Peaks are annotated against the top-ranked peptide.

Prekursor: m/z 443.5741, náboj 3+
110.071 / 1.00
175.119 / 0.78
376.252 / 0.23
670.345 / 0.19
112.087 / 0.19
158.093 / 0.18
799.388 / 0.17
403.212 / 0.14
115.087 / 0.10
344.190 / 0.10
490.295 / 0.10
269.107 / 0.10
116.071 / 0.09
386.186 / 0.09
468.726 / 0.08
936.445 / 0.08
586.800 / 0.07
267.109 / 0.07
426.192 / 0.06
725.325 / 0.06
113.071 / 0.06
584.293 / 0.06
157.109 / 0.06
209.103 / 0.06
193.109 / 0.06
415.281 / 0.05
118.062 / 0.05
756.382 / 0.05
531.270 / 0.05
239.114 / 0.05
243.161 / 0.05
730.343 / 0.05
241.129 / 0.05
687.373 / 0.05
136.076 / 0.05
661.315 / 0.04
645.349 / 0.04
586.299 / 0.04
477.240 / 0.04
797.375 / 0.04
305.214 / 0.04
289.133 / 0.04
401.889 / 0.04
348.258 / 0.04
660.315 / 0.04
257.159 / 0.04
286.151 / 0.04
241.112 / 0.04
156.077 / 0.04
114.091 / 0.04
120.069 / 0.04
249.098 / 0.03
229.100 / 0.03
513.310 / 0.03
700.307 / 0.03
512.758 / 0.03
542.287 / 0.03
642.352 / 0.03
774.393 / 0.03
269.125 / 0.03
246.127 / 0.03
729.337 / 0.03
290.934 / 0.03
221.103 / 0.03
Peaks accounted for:
ion	m/z
y1+ +R	175.12
y3+ +PM	403.21
y6+ +GAR	687.37
y6++	344.19
y8++ +HE	477.24
b1+ +[TMTpro]-A	376.25
b2+ +H	513.31
b2++	257.16
b3+ +E	642.35
y1-H2O+	157.11
y1-NH3+	158.09
y2-NH3+	289.13
y3-NH3+	386.19
y4-NH3+	542.29
y6-NH3+	670.35
y7-NH3+	799.39
y8-NH3+	936.45
y8-NH3++	468.73
a1+	348.26
PM internal	229.10
HE-CO internal	239.11
HE-H2O internal	249.10
HE internal	267.11
immonium H	110.07
immonium R-NH3	112.09
whole tag	305.21
Match: [TMTpro]-AHEGARPMR
Match confidence: 99%
Modifications: a TMTpro tag on the N-terminus; Calculated mass: 1327.7104 Da; Bond coverage: 5 of 8; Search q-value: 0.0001; Observed mass: 1327.700 Da

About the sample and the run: The biological material was derived from Homo sapiens. The sample: strain: LNCaP; material: nuclear lysate. Protease: trypsin. Peptides were fragmented with HCD and the spectra were recorded on Orbitrap Exploris 480.